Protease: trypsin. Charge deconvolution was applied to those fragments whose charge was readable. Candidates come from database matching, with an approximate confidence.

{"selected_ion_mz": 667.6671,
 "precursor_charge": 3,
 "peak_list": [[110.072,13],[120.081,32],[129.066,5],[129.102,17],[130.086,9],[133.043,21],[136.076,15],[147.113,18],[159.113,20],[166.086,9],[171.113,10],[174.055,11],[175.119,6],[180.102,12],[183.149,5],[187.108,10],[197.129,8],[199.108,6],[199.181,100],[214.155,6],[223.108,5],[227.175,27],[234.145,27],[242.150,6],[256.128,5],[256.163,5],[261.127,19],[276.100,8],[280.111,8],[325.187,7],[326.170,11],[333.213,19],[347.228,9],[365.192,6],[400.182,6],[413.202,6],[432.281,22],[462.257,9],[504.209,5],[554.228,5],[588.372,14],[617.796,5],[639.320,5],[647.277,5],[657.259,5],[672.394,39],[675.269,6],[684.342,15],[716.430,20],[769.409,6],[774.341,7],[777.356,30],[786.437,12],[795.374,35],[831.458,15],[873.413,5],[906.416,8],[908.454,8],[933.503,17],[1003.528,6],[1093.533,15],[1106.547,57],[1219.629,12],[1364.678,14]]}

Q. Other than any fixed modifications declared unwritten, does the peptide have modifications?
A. Yes. The peptide carries the following: carbamidomethylation on C10.

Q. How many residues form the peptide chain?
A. The peptide has 18 residues.

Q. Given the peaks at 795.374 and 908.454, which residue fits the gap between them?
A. The distance between the peaks is 113.080, which fits the residue mass of leucine or isoleucine (L/I), 113.084.

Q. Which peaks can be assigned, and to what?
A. [(147.113, "y1"), (347.228, "y3"), (462.257, "y4"), (672.394, "y6"), (786.437, "y7"), (933.503, "y8"), (1093.533, "y9"), (365.192, "b3"), (795.374, "b8"), (908.454, "b9"), (129.102, "y1-H2O"), (130.086, "y1-NH3"), (769.409, "y7-NH3"), (261.127, "b5-H2O^2"), (777.356, "b8-H2O"), (325.187, "internal NPL"), (326.170, "internal PLD"), (413.202, "internal PLDS"), (110.072, "imm. H"), (120.081, "imm. F"), (133.043, "imm. C(cam)")]

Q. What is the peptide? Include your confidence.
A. LNHSSGAQIC[Carbamidomethyl]FNPLDSLK (99%)

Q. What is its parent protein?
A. TIP41-like protein (SFRICE_018114, A0A2H1W9E6, Spodoptera frugiperda), residues 84 to 101.

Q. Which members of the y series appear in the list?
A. y1, y3, y4, y6, y7, y8 and y9.

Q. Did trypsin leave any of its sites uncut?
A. Zero missed sites.